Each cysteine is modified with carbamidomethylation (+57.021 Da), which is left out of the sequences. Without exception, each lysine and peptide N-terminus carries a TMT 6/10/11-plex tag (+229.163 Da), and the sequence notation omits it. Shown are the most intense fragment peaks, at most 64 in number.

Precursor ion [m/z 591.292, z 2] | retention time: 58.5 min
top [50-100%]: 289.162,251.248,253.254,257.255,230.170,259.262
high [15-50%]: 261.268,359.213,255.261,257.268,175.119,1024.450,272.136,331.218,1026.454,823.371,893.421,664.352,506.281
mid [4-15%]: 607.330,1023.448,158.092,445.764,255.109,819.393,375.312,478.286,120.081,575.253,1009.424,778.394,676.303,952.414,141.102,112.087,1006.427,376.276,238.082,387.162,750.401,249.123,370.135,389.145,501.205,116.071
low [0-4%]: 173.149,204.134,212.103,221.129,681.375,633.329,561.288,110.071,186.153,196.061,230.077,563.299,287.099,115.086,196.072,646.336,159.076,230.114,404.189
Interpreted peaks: y2 289.162; whole tag 230.170; b1 359.213; y1 175.119; y2-NH3 272.136; a1 331.218; y7 823.371; b6 893.421; b4 664.352; b2 506.281; b3 607.330; y1-NH3 158.092; a2 478.286; imm. F 120.081; y5 575.253; b5 778.394; y6 676.303; imm. R-NH3 112.087; y3-NH3 387.162; a5 750.401; y4-NH3 501.205; internal-GND 287.099; b4-H2O 646.336; y3 404.189
Possible identities:
1. EFTGNDNR (99%)
Molecular formula: C46[13C]4H77N14[15N]O18 | Calculated monoisotopic mass: 1180.5676 Da | Matched intensity: 44% | Protein match: Rieske domain-containing protein (MGAL_10B086507, A0A8B6CDT6) | Protein positions: 722-729 | Neutral mass: 1180.569 Da | Order taken from the database: none

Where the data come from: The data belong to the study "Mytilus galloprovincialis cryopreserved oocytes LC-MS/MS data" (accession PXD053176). Material from Mytilus galloprovincialis was analysed. The study tests how two cryoprotectants, dimethyl sulfoxide and ethylene glycol, affect Mediterranean mussel oocytes, either alone with flash freezing or followed by monitored slow freezing, against seawater controls. Oocytes from four females were split into five treatments. The 20 samples were TMT-labelled and pooled, so each run holds a mix of conditions. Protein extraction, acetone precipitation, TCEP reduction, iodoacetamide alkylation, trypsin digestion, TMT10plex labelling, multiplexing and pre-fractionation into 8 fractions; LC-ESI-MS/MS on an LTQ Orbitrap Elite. Sample conditions: material: oocytes; multiplexed conditions: seawater control, DMSO 1.5 M, ethylene glycol 1.5 M, each cryoprotectant with flash freezing or monitored slow freezing; fraction: 1. Digestion of the proteins employed trypsin. The data come from LTQ Orbitrap Elite.